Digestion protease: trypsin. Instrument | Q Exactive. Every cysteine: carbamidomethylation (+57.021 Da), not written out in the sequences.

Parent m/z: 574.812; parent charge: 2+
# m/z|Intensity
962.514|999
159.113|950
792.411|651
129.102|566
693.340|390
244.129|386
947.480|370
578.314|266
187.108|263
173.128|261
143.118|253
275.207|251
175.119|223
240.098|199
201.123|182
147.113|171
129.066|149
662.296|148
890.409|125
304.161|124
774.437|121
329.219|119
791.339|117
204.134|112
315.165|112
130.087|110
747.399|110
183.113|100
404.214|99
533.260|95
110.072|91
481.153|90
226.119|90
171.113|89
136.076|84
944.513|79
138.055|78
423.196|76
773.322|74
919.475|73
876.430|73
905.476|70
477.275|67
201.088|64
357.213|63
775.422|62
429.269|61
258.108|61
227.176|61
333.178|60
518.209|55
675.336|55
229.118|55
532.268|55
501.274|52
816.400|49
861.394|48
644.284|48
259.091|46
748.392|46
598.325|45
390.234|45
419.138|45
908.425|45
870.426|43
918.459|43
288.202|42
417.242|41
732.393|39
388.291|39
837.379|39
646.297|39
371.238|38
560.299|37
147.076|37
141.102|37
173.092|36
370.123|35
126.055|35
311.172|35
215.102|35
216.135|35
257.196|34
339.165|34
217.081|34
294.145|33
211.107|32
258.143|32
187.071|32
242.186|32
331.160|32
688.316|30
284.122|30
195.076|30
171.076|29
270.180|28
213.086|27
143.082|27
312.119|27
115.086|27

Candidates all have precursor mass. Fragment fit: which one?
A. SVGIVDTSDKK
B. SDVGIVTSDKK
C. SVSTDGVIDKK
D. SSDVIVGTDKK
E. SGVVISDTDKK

The peptide is SVGIVDTSDKK (A).

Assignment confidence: almost certain, 99%
Annotated peaks: y1-18 (129.102), y1-17 (130.087), internal GI-28 (143.118), y1 (147.113), a2 (159.113), internal GI (171.113), b2 (187.108), internal VD (215.102), a3 (216.135), internal DT (217.081), b3-18 (226.119), b3 (244.129), y2-18 (257.196), internal VGI (270.180), y2 (275.207), a4 (329.219), internal SDK (331.160), b4 (357.213), y3 (390.234), internal DTSD (419.138), y5-18 (560.299), y5 (578.314), y6-18 (675.336), y6 (693.340), y7 (792.411), y9-18 (944.513), y9 (962.514)
Likely interfering peptide: EQVEEEAEGK (2+, m/z 574.26): y2 (204.134), b2 (258.108), y3 (333.178), y4 (404.214), y5 (533.260), y6 (662.296), y7 (791.339), y8 (890.409)